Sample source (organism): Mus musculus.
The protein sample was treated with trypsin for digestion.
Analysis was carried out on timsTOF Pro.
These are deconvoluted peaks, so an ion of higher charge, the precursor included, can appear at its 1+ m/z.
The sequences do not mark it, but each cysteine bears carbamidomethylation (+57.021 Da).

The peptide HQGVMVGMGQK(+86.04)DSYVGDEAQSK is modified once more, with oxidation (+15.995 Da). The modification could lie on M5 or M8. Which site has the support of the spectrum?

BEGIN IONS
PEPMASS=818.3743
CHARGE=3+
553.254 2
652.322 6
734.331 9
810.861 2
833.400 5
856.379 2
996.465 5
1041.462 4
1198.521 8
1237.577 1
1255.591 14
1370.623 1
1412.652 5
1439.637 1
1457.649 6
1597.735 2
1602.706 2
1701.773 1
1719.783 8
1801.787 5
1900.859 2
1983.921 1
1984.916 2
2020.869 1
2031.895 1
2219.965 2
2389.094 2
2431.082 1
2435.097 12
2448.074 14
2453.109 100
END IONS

The evidence from b6 at 652.322, y16 at 1801.787 and y17 at 1900.859 fits M8 and not M5. The peptide is HQGVMVGM(+15.99)GQK(+86.04)DSYVGDEAQSK; the site is M8.

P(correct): 0.90
Peak annotations: 734.33 y7 | 833.40 y8 | 996.47 y9 | 1198.52 y11 | 1412.65 y12 | 1597.74 y14 | 1801.79 y16 | 1900.86 y17 | 2031.90 y18 | 553.25 b5 | 652.32 b6 | 856.38 b8 | 1041.46 b10 | 1255.59 b11 | 1370.62 b12 | 1457.65 b13 | 810.86 b14++ | 1719.78 b15 | 2020.87 b18 | 2219.97 b20 | 1237.58 b11-H2O | 1439.64 b13-H2O | 1602.71 b14-H2O | 1701.77 b15-H2O | 2453.11 parent